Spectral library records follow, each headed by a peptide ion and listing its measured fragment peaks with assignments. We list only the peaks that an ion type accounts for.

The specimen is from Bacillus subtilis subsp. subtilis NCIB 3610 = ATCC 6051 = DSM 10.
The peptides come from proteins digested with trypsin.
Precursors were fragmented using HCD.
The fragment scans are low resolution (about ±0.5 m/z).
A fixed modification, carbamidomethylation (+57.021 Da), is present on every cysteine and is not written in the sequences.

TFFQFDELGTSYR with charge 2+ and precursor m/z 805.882
(221.2,100) <a2>
(249.2,59) <b2>
(378.2,9) <b3-H2O>
(396.2,13) <b3>
(413.2,8) <y7++>
(425.2,12) <y3>
(526.3,9) <y4>
(583.2,29) <y5>
(654.3,7) <b5-NH3>
(696.4,16) <y6>
(825.3,16) <y7>
(887.4,12) <a7>
(940.3,25) <y8>
(1087.5,27) <y9>
Reliability: 99%

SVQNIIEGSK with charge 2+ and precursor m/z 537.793
(234.2,13) <y2>
(267.1,21) <y5++>
(291.1,66) <y3>
(420.2,82) <y4>
(421.2,12) <y4 M+1>
(429.1,15) <b4>
(444.9,16) <y8++>
(533.1,100) <y5>
(534.2,19) <y5 M+1>
(542.3,11) <b5>
(646.3,39) <y6>
(760.2,88) <y7>
(761.3,23) <y7 M+1>
(871.4,59) <y8-NH3>
(872.4,22) <y8-NH3 M+1>
(888.4,84) <y8>
(889.5,37) <y8 M+1>
Reliability: 99%